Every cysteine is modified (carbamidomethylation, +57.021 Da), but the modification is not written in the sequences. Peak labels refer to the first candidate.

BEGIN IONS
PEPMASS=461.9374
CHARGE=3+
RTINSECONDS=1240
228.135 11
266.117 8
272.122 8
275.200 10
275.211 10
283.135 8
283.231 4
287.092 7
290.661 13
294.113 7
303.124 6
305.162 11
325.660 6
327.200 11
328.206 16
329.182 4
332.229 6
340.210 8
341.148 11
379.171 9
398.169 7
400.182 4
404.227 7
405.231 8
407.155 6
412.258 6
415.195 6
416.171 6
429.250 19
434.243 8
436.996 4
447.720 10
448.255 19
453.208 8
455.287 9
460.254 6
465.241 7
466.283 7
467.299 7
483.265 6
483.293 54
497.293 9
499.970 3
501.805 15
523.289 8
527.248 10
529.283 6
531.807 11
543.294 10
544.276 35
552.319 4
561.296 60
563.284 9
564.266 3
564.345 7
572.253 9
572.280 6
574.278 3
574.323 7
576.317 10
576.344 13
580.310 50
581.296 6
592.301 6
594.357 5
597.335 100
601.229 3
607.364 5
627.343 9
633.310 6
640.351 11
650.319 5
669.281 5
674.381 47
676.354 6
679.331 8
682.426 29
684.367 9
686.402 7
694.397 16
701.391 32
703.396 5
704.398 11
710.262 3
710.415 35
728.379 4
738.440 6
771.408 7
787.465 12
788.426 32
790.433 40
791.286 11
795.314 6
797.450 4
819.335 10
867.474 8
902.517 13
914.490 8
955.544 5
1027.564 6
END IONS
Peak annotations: 275.211 y2 +KK; 332.229 y3 +G; 561.296 y5 +ND; 674.381 y6 +L; 787.465 y7 +I; 483.293 b5; 597.335 b6 +N; 710.415 b7 +I; 412.258 b8++ +L; 429.250 y4-H2O; 543.294 y5-H2O; 544.276 y5-NH3; 329.182 y6-NH3++; 580.310 b6-NH3; 290.661 b6-NH3++; 682.426 a7; 327.200 VNI internal; 400.182 LNDG internal; 415.195 NDGK internal
ID: KTGPVNILNDGKK (prob. 0.99)
Calculated mass: 1382.7882 Da; Intensity explained: 42%; Species: Flavobacterium johnsoniae; Precursor neutral mass: 1382.790 Da

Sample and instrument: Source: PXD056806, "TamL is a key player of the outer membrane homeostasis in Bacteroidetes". The origin of the sample is Flavobacterium johnsoniae. The study asks what the TamA-like lipoprotein TamL does in the Bacteroidota Flavobacterium johnsoniae, using an IPTG-controlled TamL depletion strain. Cells were grown with IPTG (TamL expressed) or without it (TamL depleted), and outer membrane fractions and outer membrane vesicles were compared by label-free proteomics, with lipidomics and pull-downs as further analyses. Sample details: medium: CYE medium. The sample was digested using trypsin. Recorded on timsTOF Pro.